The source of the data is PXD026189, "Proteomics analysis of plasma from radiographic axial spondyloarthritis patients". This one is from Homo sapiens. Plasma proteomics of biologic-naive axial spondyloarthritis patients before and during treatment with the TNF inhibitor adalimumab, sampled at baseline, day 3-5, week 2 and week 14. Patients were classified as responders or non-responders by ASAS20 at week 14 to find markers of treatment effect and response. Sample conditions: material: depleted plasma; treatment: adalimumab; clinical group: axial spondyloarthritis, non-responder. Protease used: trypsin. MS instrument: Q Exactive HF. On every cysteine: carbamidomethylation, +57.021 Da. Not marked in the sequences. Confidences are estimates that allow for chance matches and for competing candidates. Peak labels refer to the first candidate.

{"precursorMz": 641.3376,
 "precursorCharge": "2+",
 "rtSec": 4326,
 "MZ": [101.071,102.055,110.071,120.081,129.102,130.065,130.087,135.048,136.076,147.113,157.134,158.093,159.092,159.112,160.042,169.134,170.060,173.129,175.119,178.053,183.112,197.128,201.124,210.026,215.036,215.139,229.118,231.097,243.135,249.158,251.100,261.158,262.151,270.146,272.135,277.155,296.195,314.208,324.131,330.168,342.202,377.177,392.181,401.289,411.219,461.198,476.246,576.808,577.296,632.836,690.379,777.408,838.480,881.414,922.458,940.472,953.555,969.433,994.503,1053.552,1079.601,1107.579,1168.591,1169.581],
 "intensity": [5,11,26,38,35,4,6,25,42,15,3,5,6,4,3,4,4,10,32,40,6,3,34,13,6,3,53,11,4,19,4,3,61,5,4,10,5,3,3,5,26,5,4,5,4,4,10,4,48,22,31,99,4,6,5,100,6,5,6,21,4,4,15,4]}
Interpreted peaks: 136.076 Imm-Y, 158.093 y(1)-NH3, 175.119 y(1), 197.128 int LT-H2O, 201.124 a(2), 215.139 int LT, 229.118 b(2), 249.158 int IY-CO, 251.100 int YS, 262.151 y(2), 277.155 int IY, 314.208 a(3), 342.202 b(3), 377.177 y(3), 392.181 int DIY, 476.246 y(4), 577.296 y(5), 690.379 y(6), 777.408 y(7), 922.458 y(8)-H2O, 940.472 y(8), 1053.552 y(9), 1168.591 y(10)
ID: IDIYSLTVDSR
Certainty: confident
Mods: none
Elemental formula: C56H92N14O20
Monoisotopic mass: 1280.6612 Da
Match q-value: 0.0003
Protein match: Inter-alpha-trypsin inhibitor heavy chain H4 (ITIH4, Q14624)
Protein positions: 33-43
Taxon: Homo sapiens
Order taken from the database: none